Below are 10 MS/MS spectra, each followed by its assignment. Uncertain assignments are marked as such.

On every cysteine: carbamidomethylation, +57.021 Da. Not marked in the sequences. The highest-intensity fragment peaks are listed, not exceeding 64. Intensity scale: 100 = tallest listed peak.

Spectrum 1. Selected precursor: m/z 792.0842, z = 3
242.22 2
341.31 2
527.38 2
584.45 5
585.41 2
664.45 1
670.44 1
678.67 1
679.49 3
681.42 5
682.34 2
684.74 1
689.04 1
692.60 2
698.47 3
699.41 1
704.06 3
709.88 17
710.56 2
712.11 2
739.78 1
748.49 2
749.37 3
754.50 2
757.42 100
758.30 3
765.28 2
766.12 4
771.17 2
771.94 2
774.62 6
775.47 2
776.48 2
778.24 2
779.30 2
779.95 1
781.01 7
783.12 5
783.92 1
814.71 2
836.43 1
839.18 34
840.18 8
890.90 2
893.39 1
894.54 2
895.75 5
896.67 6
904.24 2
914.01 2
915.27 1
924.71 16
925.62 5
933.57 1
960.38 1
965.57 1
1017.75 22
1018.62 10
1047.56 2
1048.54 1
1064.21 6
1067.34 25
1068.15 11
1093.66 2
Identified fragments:
839.18,y(15)²⁺
1067.34,y(19)²⁺
1017.75,y(18)²⁺
924.71,y(17)²⁺
698.47,b(6)
341.31,b(3)
242.22,b(2)
Sequences that fit:
#1 IQVWGNPPVTPDEELDPAIRK, probability 90%
Mods: none
Molecular formula: C107H168N28O33
Calculated monoisotopic mass: 2373.2329 Da
Precursor error: -0.9 ppm
Intensity explained: 27%
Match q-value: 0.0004

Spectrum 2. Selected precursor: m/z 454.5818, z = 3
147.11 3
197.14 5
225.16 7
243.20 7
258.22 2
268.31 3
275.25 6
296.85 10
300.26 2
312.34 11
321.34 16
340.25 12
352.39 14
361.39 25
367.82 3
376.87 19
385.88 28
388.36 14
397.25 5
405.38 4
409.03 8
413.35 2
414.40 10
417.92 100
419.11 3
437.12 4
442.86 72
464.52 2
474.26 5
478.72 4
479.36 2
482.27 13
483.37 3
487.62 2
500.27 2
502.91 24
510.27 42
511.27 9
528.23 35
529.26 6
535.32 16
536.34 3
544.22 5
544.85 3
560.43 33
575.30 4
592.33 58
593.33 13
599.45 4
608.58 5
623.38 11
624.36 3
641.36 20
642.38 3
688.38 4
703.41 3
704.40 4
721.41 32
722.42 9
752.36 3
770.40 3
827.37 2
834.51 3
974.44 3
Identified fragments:
442.86,b(8)²⁺
592.33,y(5)
721.41,y(6)
385.88,b(7)²⁺
361.39,y(6)²⁺
641.36,b(6)
376.87,b(7)-H2O²⁺
321.34,b(6)²⁺
352.39,y(6)-H2O²⁺
593.33,y(5) isotope
312.34,b(6)-H2O²⁺
623.38,b(6)-H2O
296.85,y(5)²⁺
722.42,y(6) isotope
243.20,y(2)-NH3
608.58,b(11)²⁺
575.30,y(5)-NH3
770.40,b(7)
642.38,b(6) isotope
147.11,y(1)
624.36,b(6)-H2O isotope
Sequences that fit:
#1 LLALTEENSMLK, probability 80%
#2 ITPAVQEFVTEK, probability 5%

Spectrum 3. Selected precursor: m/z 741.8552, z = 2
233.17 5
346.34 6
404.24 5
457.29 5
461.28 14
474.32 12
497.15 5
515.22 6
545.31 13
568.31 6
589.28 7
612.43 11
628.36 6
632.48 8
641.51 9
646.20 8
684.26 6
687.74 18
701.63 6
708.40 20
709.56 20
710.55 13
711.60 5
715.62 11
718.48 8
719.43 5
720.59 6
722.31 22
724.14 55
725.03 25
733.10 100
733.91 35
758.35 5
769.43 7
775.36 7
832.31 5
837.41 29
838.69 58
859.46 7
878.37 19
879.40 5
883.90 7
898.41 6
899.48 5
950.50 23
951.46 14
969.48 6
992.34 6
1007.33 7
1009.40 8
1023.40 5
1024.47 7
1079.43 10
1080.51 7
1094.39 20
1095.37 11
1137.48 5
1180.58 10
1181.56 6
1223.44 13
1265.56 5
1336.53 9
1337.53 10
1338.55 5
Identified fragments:
733.10,precursor-H2O²⁺
837.41,y(7)
950.50,y(8)
708.40,y(6)
951.46,y(8) isotope
545.31,y(5)
474.32,y(4)
1180.58,y(10)
1079.43,y(9)
1336.53,b(12)
641.51,y(11)²⁺
632.48,y(11)-H2O²⁺
1009.40,b(9)
646.20,b(6)
775.36,b(7)
1080.51,y(9) isotope
1181.56,y(10) isotope
628.36,b(6)-H2O
515.22,b(5)-H2O
992.34,b(9)-NH3
346.34,y(3)
1265.56,b(11)
404.24,b(4)
1137.48,b(10)
457.29,y(4)-NH3
758.35,b(7)-NH3
Sequences that fit:
#1 NSTTEIEYAQQAK, probability 99%
Mods: none
Molecular formula: C62H99N17O25
Calculated monoisotopic mass: 1481.6998 Da
Precursor error: -2.7 ppm
Intensity explained: 41%
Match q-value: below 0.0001

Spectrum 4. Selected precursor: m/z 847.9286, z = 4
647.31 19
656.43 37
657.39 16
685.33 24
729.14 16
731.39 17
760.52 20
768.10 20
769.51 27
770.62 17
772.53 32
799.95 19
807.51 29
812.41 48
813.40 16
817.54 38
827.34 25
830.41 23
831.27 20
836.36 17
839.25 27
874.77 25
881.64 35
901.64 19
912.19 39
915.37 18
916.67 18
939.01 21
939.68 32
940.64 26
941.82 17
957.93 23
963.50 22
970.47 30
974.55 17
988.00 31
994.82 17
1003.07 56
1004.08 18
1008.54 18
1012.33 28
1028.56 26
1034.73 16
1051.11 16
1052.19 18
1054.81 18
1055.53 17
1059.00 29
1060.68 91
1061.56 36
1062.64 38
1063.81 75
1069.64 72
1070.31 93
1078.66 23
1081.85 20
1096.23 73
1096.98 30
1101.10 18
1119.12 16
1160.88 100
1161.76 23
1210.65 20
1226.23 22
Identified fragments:
1160.88,y(20)²⁺
1060.68,y(18)²⁺
1096.23,y(19)²⁺
1069.64,b(10)
1003.07,y(17)²⁺
656.43,y(6)
881.64,y(15)²⁺
970.47,b(9)
769.51,y(7)
685.33,b(6)
939.01,y(16)²⁺
916.67,y(8)
770.62,y(7) isotope
657.39,y(6) isotope
Sequences that fit:
#1 TNLNEIGDIVEADQDDLDFLKNFLNNPALK, probability 90%
Mods: none
Molecular formula: C149H234N38O52
Calculated monoisotopic mass: 3387.6834 Da
Precursor error: +0.5 ppm
Intensity explained: 32%
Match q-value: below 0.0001

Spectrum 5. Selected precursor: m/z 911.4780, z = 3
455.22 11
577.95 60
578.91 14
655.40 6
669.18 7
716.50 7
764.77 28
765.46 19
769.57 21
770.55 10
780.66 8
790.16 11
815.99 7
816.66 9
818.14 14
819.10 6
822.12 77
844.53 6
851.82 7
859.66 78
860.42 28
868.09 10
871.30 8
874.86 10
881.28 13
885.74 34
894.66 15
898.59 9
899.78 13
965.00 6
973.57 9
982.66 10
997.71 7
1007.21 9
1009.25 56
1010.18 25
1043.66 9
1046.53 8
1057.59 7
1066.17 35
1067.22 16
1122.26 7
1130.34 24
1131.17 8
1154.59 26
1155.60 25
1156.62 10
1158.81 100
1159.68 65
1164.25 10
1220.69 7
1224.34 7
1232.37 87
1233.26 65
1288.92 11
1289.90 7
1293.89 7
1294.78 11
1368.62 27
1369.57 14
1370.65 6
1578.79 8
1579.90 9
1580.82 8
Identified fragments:
1158.81,y(21)²⁺
1232.37,y(22)²⁺
859.66,y(23)³⁺
822.12,y(22)³⁺
577.95,y(10)²⁺
1009.25,y(18)²⁺
1066.17,y(19)²⁺
1154.59,y(10)
1130.34,y(20)²⁺
818.14,y(14)²⁺
1288.92,y(23)²⁺
790.16,b(15)²⁺
874.86,y(15)²⁺
1579.90,b(15) isotope
1578.79,b(15)
1293.89,b(24)²⁺
1057.59,y(9)
Sequences that fit:
#1 GVIFGQNPATLHITEPPEQNLESLK, probability 90%
Mods: none
Molecular formula: C122H194N32O39
Calculated monoisotopic mass: 2731.4181 Da
Precursor error: -2.2 ppm
Intensity explained: 48%
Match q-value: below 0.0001

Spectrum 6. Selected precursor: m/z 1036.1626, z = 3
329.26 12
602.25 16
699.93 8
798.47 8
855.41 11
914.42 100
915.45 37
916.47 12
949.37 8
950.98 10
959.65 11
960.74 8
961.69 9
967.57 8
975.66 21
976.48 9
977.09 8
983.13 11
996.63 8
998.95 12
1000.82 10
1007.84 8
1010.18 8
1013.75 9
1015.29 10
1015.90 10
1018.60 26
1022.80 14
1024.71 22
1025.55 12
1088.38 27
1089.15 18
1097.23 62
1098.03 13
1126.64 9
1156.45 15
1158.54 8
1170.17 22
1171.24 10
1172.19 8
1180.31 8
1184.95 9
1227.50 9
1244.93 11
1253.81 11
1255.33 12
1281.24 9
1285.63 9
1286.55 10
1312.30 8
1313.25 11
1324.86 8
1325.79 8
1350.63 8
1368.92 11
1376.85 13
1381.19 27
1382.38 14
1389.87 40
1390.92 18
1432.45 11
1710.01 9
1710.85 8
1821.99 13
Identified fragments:
914.42,y(9)
1097.23,b(19)²⁺
1389.87,b(25)²⁺
915.45,y(9) isotope
1170.17,y(21)²⁺
602.25,y(6)
1156.45,y(11)
1376.85,y(25)²⁺
1821.99,b(16)
1255.33,y(23)²⁺
329.26,y(3)
855.41,b(8)
1285.63,y(12)
1126.64,y(20)²⁺
699.93,y(13)²⁺
798.47,b(14)²⁺
1312.30,y(24)²⁺
1180.31,b(21)-H2O²⁺
996.63,y(18)²⁺
Sequences that fit:
#1 LLQENGLSMEHLDDILENQPSQGSEPGR, probability 70%
#2 LLQENGISMEHLDDILENQPSQGSEPGR, probability 25%

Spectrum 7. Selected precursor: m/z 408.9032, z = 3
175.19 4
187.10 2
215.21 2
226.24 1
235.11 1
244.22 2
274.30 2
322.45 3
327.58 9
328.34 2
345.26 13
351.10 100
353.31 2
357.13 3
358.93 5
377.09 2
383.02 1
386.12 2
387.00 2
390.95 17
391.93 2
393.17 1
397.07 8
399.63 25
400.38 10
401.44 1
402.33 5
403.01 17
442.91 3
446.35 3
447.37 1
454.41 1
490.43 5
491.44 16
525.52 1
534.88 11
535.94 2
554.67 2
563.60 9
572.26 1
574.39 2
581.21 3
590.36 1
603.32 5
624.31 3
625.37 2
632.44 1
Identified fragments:
351.10,y(11)-H2O³⁺
403.01,precursor-H2O³⁺
491.44,y(10)²⁺
534.88,y(11)²⁺
563.60,y(12)²⁺
442.91,y(9)²⁺
Sequences that fit:
#1 VGSPIKPGTSPGK, probability 99%
Mods: none
Molecular formula: C54H93N15O17
Calculated monoisotopic mass: 1223.6874 Da
Precursor error: +0.3 ppm
Intensity explained: 49%
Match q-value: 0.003

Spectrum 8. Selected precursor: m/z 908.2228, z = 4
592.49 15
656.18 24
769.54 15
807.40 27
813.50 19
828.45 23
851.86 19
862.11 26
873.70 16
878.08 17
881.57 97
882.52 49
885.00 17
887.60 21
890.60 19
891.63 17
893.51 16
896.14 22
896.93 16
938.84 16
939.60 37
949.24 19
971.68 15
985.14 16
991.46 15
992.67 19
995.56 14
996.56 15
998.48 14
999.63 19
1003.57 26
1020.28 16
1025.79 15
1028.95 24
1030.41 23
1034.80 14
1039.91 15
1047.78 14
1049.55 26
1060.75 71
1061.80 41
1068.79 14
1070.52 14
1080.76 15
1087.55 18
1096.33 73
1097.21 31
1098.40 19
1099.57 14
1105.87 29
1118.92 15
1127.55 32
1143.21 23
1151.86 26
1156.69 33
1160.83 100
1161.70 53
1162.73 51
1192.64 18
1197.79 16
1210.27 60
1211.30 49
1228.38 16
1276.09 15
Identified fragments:
1160.83,y(20)²⁺
881.57,y(15)²⁺
1096.33,y(19)²⁺
1060.75,y(18)²⁺
1210.27,y(21)²⁺
656.18,y(6)
1030.41,y(9)
813.50,b(15)²⁺ or b(7)
992.67,b(18)²⁺
938.84,y(16)²⁺
Sequences that fit:
#1 LKTNLNEIGDIVEADQDDLDFLKNFLNNPALK, probability 90%
Mods: none
Molecular formula: C161H257N41O54
Calculated monoisotopic mass: 3628.8625 Da
Precursor error: -0.1 ppm
Intensity explained: 30%
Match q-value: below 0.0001

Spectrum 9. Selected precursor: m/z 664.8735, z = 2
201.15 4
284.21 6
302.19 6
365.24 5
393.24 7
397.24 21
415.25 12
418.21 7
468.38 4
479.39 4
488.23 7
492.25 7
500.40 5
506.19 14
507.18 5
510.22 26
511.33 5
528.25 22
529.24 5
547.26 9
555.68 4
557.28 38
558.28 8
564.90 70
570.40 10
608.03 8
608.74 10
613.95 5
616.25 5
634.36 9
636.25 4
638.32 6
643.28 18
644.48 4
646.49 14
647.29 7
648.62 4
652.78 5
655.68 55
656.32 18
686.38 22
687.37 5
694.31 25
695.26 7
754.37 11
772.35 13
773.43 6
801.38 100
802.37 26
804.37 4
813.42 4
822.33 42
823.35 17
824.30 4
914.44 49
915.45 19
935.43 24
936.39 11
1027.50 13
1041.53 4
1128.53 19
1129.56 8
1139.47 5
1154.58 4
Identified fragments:
801.38,y(7)
564.90,y(10)²⁺
655.68,precursor-H2O²⁺
914.44,y(8)
557.28,y(5)
510.22,b(5)-H2O
802.37,y(7) isotope
528.25,b(5)
686.38,y(6)
397.24,b(4)-H2O
1128.53,y(10)
915.45,y(8) isotope
643.28,b(6)
772.35,b(7)
1027.50,y(9)
415.25,b(4)
754.37,b(7)-H2O
1129.56,y(10) isotope
558.28,y(5) isotope
302.19,b(3)
773.43,b(7) isotope
284.21,b(3)-H2O
500.40,a(5)
529.24,b(5) isotope
511.33,b(5)-H2O isotope
687.37,y(6) isotope
1154.58,b(11)
201.15,b(2)
1041.53,b(10)
Sequences that fit:
#1 TVTLIDEPATIR, probability 99%
Mods: none
Molecular formula: C58H101N15O20
Calculated monoisotopic mass: 1327.7347 Da
Precursor error: -1.7 ppm
Intensity explained: 65%
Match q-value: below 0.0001

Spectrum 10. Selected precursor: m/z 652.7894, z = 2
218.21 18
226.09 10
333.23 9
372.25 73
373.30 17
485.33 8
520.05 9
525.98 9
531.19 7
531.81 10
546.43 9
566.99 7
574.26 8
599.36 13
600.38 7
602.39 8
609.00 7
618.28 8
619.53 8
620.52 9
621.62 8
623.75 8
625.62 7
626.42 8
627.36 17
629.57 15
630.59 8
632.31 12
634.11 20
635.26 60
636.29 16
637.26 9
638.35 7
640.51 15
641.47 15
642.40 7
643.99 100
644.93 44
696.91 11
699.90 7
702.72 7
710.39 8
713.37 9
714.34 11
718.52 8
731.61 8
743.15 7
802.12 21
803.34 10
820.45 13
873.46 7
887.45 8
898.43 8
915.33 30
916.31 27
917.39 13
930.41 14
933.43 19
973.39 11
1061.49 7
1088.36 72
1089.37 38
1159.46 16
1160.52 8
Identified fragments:
643.99,precursor-H2O²⁺
372.25,y(3)
915.33,b(9)-H2O
933.43,b(9)
373.30,y(3) isotope
930.41,y(9)
820.45,b(8)
599.36,y(6)
226.09,b(2)-H2O
713.37,y(7)
574.26,b(5)-H2O
485.33,y(4)
531.19,y(10)²⁺
1061.49,y(10)
873.46,y(8)
Sequences that fit:
#1 ENMGCNGGLPQK, probability 99%
Mods: only the fixed ones
Molecular formula: C51H85N17O19S2
Calculated monoisotopic mass: 1303.5649 Da
Precursor error: -0.5 ppm
Intensity explained: 33%
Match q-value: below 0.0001

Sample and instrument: Source organism: Magallana gigas. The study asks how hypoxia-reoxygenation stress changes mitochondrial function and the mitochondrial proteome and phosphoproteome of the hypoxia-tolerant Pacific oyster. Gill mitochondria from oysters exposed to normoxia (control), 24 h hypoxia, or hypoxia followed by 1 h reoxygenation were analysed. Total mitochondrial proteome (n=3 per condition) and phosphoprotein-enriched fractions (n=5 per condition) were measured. Digest: trypsin. Fragment m/z values are accurate only to about 0.5.